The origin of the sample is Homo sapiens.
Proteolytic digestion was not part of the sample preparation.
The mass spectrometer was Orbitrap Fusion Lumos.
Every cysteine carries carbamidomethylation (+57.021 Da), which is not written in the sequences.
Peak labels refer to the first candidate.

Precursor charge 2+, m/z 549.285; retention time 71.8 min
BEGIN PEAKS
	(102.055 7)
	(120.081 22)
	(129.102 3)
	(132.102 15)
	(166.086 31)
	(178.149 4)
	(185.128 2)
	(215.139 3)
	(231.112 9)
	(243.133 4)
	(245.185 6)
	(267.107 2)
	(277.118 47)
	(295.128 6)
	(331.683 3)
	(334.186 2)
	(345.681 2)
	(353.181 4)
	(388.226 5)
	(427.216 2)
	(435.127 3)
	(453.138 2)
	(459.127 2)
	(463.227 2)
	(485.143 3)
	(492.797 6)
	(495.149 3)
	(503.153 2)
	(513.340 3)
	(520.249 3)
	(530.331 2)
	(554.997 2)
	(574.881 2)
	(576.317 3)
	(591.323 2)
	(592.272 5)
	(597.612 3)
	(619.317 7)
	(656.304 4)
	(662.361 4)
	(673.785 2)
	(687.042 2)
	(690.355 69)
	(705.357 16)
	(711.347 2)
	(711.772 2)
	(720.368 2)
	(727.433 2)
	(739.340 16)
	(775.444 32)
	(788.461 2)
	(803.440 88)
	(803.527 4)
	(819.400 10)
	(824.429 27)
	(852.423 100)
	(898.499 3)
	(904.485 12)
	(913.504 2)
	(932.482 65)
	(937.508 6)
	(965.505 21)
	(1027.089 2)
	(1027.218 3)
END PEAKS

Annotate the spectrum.
ion	m/z
y1	166.086
y2	295.128
b4	520.249
b5	619.317
b6	690.355
b6^2	345.681
b7	803.440
b8	932.482
y2-H2O	277.118
b2-H2O	231.112
a5	591.323
a6	662.361
a7	775.444
a8	904.485
internal AI	185.128
internal IE-CO	215.139
internal IE	243.133
imm. E	102.055
imm. F	120.081

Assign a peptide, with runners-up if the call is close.
TFRDVAIEF - probable, 85%; or TFRDVALEF - outside chance, 10%
I/L variants: identical fragment masses.

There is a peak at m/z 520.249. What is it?
m/z 520.249 is assigned as b4, that is, the first 4 residues (TFRD), charge 1+.